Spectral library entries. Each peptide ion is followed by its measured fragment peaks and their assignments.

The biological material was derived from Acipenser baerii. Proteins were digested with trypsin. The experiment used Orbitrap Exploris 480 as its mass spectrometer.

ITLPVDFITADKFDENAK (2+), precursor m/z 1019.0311
129.102 | 3 "y1-H2O+"
147.113 | 4 "y1+"
169.133 | 12
187.144 | 6 "a2+"
197.128 | 22 "b2-H2O+"
215.139 | 12 "b2+"
218.150 | 3 "y2+"
310.212 | 12 "b3-H2O+"
312.156 | 25 "internal-PVD"
332.192 | 4 "y3+"
431.229 | 7
459.224 | 19 "internal-PVDF"
461.236 | 5 "y4+"
544.311 | 5
572.308 | 11 "internal-PVDFI"
576.261 | 5 "y5+"
655.346 | 6
673.356 | 5 "internal-PVDFIT"
723.329 | 8 "y6+"
768.427 | 4 "b7-H2O+"
851.425 | 14 "y7+"
859.417 | 3
966.453 | 12 "y8+"
1037.489 | 17 "y9+"
1120.516 | 6 "y10-H2O+"
1138.537 | 46 "y10+"
1233.600 | 3 "y11-H2O+"
1249.612 | 6
1251.620 | 22 "y11+"
1378.655 | 3
1398.691 | 23 "y12+"
1495.701 | 4 "y13-H2O+"
1513.718 | 33 "y13+"
1612.763 | 5
1612.787 | 7 "y14+"
1691.822 | 9
1691.833 | 4 "y15-H2O+"
1709.835 | 100 "y15+"
1822.921 | 17 "y16+"
2037.040 | 10 "parent+"
Posterior probability: 0.99

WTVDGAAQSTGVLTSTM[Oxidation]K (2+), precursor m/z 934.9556
110.071 | 8
129.099 | 26
130.069 | 10
147.113 | 8 "y1+"
159.096 | 22
175.119 | 14
185.136 | 13
213.147 | 8
244.121 | 9
270.126 | 14 "b2-H2O+"
288.134 | 14 "b2+"
369.191 | 8 "b3-H2O+"
482.227 | 11 "y4+"
583.275 | 17 "y5+"
696.359 | 17 "y6+"
852.450 | 14 "y8+"
870.445 | 8
913.437 | 27
916.385 | 8
953.498 | 13 "y9+"
976.542 | 13
984.475 | 13
1040.531 | 32 "y10+"
1071.509 | 26
1104.592 | 9 "y11-CH4SO+"
1151.558 | 9 "y11-NH3+"
1168.588 | 20 "y11+"
1175.634 | 16 "y12-CH4SO+"
1184.592 | 15
1239.628 | 29 "y12+"
1310.635 | 11
1367.687 | 15 "y14+"
1418.715 | 12 "y15-CH4SO+"
1482.709 | 20 "y15+"
1572.520 | 10
1786.845 | 20
1849.848 | 12
1867.886 | 100
2036.035 | 11
2166.014 | 9
Posterior probability: 0.99